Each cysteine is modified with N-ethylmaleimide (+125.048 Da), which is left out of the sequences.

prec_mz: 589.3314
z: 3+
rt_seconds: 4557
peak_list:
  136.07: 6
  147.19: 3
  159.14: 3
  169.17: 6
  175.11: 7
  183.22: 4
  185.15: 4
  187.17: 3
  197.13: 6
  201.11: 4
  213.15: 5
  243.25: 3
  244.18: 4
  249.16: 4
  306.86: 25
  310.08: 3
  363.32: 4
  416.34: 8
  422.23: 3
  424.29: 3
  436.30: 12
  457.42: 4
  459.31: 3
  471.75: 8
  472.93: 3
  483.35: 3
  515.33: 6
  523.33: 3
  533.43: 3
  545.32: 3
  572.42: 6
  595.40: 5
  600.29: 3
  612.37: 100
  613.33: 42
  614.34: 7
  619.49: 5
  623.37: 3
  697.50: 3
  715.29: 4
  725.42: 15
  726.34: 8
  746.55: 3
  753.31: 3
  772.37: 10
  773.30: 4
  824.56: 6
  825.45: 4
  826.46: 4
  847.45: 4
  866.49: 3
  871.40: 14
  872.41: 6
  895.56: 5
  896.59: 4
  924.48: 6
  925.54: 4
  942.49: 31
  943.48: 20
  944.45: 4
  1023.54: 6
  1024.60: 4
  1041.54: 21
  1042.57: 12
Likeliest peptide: [Acetyl]-KEQTADGVAVIPVLQR
Conf.: unlikely, 35%
Alternatives: -
Peak annotations:
612.37 → y5
613.33 → y5 13C
942.49 → b9
306.86 → y5++
1041.54 → b10
943.48 → b9 13C
725.42 → y6
871.40 → b8
1042.57 → b10 13C
436.30 → b8++
772.37 → b7
416.34 → y3
726.34 → y6 13C
471.75 → b9++
175.11 → y1
824.56 → y7
872.41 → b8 13C
1023.54 → b10-H2O
924.48 → b9-H2O
515.33 → y4
595.40 → y5-NH3
895.56 → y8
619.49 → y12++
773.30 → b7 13C
825.45 → y7 13C
925.54 → b9-H2O 13C
715.29 → b6
1024.60 → b10-H2O 13C
600.29 → b5

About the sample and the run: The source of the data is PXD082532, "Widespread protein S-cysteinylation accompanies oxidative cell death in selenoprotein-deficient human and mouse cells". The study's record names Homo sapiens and Mus musculus. In situ TCA precipitation, lysis with NEM thiol blocking, acetone re-precipitation, in-gel trypsin digestion; C18 nanoLC 130-min gradient, Orbitrap Fusion Lumos with FAIMS (-40/-55/-70 V), DDA with HCD and ion-trap MS2. The sample: extract: in-gel tryptic digest. The peptides come from proteins digested with trypsin. Recorded with HCD fragmentation (instrument: Orbitrap Fusion Lumos). The fragment scans are low resolution (about ±0.5 m/z).